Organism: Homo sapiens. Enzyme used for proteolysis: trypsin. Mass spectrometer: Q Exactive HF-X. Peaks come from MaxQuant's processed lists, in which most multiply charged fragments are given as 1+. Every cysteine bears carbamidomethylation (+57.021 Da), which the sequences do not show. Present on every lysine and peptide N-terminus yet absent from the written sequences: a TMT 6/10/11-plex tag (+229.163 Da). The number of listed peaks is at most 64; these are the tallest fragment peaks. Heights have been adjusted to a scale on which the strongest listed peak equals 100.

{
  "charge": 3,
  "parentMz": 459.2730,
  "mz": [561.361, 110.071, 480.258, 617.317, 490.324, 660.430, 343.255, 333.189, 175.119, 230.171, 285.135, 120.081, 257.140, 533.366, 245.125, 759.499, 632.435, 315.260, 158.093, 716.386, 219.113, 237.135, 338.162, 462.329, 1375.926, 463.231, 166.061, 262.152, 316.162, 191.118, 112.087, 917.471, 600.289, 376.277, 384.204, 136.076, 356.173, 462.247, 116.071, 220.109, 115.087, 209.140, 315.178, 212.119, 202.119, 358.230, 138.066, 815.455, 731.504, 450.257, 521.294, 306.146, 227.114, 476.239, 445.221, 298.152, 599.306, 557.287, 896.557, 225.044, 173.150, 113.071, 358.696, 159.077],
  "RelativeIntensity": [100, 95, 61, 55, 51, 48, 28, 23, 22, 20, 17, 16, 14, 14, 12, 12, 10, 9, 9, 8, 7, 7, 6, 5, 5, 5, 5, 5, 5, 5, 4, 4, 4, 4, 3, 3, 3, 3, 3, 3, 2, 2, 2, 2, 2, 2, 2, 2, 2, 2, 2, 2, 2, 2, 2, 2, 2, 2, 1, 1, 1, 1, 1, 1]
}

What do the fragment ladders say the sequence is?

The precursor ion at m/z 459.2730 carries charge 3+, so its neutral mass is 1374.797 Da.

Take water plus a proton (19.018) as the start and read the y series from the C-terminus:
y1 175.119: +156.101 = R
y2 262.152: +87.033 = S
y3 333.189: +71.037 = A
y4 480.258: +147.069 = F
y5 617.317: +137.059 = H
y6 716.386: +99.069 = V
y7 815.455: +99.069 = V
MH+ - last y ion: 560.35 = an unread stretch

b series (read from the N-terminus; start 1.007, a proton):
b1 343.255: +342.248 = L/I with the terminal +229.16
b2 490.324: +147.069 = F
b3 561.361: +71.037 = A
b4 660.430: +99.069 = V
b5 759.499: +99.069 = V
b6 896.557: +137.058 = H

Spectrum assigned to LFAVVHFASR (calc. 1374.797 Da). Note that the steps do not separate L from I.

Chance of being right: 99%
What each peak is:
110.071 → Imm-H
112.087 → Imm-R-17
120.081 → Imm-F
158.093 → y1-17
159.077 → int(AS)
175.119 → y1
191.118 → int(FA-28)
209.140 → int(VH-28)
219.113 → int(FA)
230.171 → intact tag
237.135 → int(VH)
245.125 → y2-17
257.140 → int(HF-28)
262.152 → y2
285.135 → int(HF)
306.146 → int(FAS)
315.178 → y3-18
315.260 → a1
316.162 → y3-17
333.189 → y3
343.255 → b1
356.173 → int(HFA)
358.696 → y6^2+
384.204 → int(VHF)
462.247 → y4-18
462.329 → a2
463.231 → y4-17
480.258 → y4
490.324 → b2
533.366 → a3
561.361 → b3
599.306 → y5-18
600.289 → y5-17
617.317 → y5
632.435 → a4
660.430 → b4
716.386 → y6
731.504 → a5
759.499 → b5
815.455 → y7
896.557 → b6